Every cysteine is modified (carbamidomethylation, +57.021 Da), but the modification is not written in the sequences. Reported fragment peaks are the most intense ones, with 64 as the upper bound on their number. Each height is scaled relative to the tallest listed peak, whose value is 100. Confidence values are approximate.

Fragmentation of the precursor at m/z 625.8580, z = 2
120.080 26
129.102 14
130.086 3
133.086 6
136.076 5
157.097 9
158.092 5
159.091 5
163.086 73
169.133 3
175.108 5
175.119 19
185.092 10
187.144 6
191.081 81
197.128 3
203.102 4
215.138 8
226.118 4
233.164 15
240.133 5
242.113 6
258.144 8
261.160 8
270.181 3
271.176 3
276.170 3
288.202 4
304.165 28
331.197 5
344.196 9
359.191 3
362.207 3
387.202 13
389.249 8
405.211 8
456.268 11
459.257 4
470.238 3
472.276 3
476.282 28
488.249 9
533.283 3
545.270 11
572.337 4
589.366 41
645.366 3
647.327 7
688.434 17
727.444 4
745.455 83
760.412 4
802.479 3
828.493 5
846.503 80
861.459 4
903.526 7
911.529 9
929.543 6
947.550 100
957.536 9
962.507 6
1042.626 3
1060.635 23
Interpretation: [+43.0058]-FLTTGVLSTLR
Conf.: secure, 99%
Next best: none close
Mods: carbamylation on the N-terminus; Theoretical neutral mass: 1249.7030 Da; Backbone bonds with an ion: 10 of 10; Source protein: GMP synthase [glutamine-hydrolyzing] (GMPS, P49915); Taxon: Homo sapiens; Stretches of unproven order: none
Fragment annotation: immonium F 120.080, int GV-CO 129.102, int GV 157.097, y(1)-NH3 158.092, a(1) 163.086, int TT-CO 175.108, y(1) 175.119, int TT-H2O 185.092, int LT-CO 187.144, b(1) 191.081, int LT-H2O 197.128, int TT 203.102, int LT 215.138, int TGV-H2O 240.133, int TGV 258.144, int GVL 270.181, y(2)-NH3 271.176, a(2) 276.170, y(2) 288.202, b(2) 304.165, int TTGV 359.191, b(3)-H2O 387.202, y(3) 389.249, b(3) 405.211, y(4)-NH3 459.257, y(4) 476.282, b(4)-H2O 488.249, b(5)-H2O 545.270, y(5)-NH3 572.337, y(5) 589.366, y(6) 688.434, y(7)-H2O 727.444, y(7) 745.455, y(8)-H2O 828.493, y(8) 846.503, y(9)-H2O 929.543, y(9) 947.550, y(10)-H2O 1042.626, y(10) 1060.635

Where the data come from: The biological material was derived from Homo sapiens. Conditions of this sample: clinical group: histologically normal; time: adult; material: monocytes; extract: basic reversed-phase peptide fractionation; method: basic reversed-phase fractionation, LTQ Orbitrap Elite; fraction: 06. Acquired with HCD fragmentation.